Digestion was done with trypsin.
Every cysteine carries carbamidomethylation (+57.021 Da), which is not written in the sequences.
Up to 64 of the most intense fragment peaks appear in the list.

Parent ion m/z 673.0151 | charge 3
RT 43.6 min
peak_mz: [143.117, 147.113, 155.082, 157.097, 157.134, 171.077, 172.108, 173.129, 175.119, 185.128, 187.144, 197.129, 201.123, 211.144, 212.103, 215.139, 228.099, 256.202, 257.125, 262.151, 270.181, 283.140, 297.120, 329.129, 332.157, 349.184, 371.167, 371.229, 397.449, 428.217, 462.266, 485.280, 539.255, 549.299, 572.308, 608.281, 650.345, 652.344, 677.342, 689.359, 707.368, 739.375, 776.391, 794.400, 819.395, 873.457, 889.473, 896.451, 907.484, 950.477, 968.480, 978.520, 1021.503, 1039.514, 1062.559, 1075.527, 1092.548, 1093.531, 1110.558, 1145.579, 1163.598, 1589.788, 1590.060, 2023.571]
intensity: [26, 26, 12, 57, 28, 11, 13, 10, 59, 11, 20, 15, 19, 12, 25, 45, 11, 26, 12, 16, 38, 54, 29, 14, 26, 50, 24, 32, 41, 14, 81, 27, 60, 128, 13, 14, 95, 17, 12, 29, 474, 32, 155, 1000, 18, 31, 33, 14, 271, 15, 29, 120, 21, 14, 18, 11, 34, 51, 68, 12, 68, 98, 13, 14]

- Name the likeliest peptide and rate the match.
  GVLTNSPGQGGAAISGTSLSSR
Confidence: almost certain, 99%

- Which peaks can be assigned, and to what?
  175.119: y1 | 262.151: y2 | 349.184: y3 | 462.266: y4 | 549.299: y5 | 650.345: y6 | 707.368: y7 | 794.400: y8 | 907.484: y9 | 978.520: y10 | 1163.598: y13 | 157.097: b2 | 270.181: b3 | 371.229: b4 | 572.308: b6 | 968.480: b11 | 1039.514: b12 | 1110.558: b13 | 332.157: y3-NH3 | 689.359: y7-H2O | 776.391: y8-H2O | 889.473: y9-H2O | 950.477: b11-H2O | 1021.503: b12-H2O | 1092.548: b13-H2O | 1093.531: b13-NH3 | 155.082: internal PG | 157.134: internal AI-CO | 173.129: internal IS-CO | 185.128: internal AI | 187.144: internal LT-CO | 197.129: internal LT-H2O | 201.123: internal IS | 215.139: internal LT | 257.125: internal GGAA | 283.140: internal PGQ

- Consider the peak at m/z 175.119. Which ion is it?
  The identity of the m/z 175.119 peak is y1: the last residue (R), charge 1+.

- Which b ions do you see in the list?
  b2, b3, b4, b6, b11, b12 and b13.

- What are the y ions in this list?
  y1, y2, y3, y4, y5, y6, y7, y8, y9, y10 and y13.

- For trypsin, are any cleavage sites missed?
  None present.